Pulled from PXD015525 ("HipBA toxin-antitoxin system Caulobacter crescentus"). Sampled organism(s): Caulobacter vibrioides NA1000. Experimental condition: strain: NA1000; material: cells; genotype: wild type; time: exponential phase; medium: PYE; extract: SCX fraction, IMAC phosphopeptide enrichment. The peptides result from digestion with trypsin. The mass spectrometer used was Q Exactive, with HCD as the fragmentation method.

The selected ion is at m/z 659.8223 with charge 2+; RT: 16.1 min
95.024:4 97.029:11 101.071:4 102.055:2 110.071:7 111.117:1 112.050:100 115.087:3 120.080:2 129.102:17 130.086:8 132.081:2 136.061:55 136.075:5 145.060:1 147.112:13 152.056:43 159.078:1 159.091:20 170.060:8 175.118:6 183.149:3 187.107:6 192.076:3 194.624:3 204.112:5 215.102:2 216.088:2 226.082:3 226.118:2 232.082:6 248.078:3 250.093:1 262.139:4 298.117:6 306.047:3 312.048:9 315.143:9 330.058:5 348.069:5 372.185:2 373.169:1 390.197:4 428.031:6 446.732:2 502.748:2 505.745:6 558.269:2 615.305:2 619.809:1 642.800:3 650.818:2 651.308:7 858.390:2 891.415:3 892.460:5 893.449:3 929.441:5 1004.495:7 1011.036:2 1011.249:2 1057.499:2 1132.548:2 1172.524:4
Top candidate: WQITREDQDK
Probability correct: 0.99
Not ruled out: nothing close
Mods: none; Molecular formula: C56H87N17O20; Theoretical neutral mass: 1317.6313 Da; Bond coverage: 6 of 9; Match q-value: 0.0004; Protein match: Acetyl-CoA acetyltransferase (CCNA_00544, A0A0H3C5Q0); Observed mass: 1317.630 Da
Ion assignments:
101.071	Q immonium
102.055	E immonium
129.102	y1-H2O+
130.086	y1-NH3+
147.112	y1+
159.091	W immonium
262.139	y2+
298.117	b2-NH3+
315.143	b2+
372.185	y3-H2O+
373.169	y3-NH3+
390.197	y3+
502.748	y8++
558.269	y9-NH3++
650.818	parent-H2O++
651.308	parent-NH3++
891.415	y7+
929.441	b7+
1004.495	y8+
1057.499	b8+
1132.548	y9+
1172.524	b9+